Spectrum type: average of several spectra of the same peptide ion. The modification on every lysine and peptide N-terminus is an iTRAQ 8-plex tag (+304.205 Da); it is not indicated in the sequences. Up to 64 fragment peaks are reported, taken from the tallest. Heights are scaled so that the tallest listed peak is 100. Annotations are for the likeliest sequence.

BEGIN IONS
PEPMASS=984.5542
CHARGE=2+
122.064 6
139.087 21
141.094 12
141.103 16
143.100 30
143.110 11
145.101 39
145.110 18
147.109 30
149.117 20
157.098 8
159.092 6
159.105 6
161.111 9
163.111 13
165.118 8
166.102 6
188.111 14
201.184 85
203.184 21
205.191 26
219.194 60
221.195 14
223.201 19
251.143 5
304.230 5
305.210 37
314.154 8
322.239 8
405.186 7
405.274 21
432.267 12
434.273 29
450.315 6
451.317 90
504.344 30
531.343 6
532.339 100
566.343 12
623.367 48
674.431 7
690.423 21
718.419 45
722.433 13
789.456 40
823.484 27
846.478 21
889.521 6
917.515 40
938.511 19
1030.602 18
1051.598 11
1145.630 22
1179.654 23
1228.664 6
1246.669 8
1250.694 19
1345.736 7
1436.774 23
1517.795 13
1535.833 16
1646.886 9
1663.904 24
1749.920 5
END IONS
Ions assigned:
157.098  internal VG
159.092  imm W
305.210  cleaved tag
405.274  a_1
451.317  y_1
504.344  a_2
532.339  b_2
566.343  y_2
623.367  y_3
690.423  a_3
718.419  b_3
722.433  y_4
789.456  b_4
823.484  y_5
846.478  b_5
889.521  a_6
917.515  b_6
938.511  y_6
1030.602  b_7
1051.598  y_7
1145.630  b_8
1179.654  y_9
1228.664  b_9-H2O
1246.669  b_9
1250.694  y_10
1345.736  b_10
1436.774  y_11
1517.795  b_12
1535.833  y_12
Best candidate: QVWAGAIDTVGDK, 99%
PTMs: only the fixed ones
Formula: C74[13C]14H142N22[15N]2O26
Theoretical neutral mass: 1967.0937 Da
Cleavages seen: 12 of 12
Source protein: Probable acrylyl-CoA reductase AcuI (acuI, P26646)
Location: 210-222
Taxon: Escherichia coli
Residues whose order the peaks leave open: none

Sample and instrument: Organism of origin: Escherichia coli. The peptide ions were fragmented by HCD.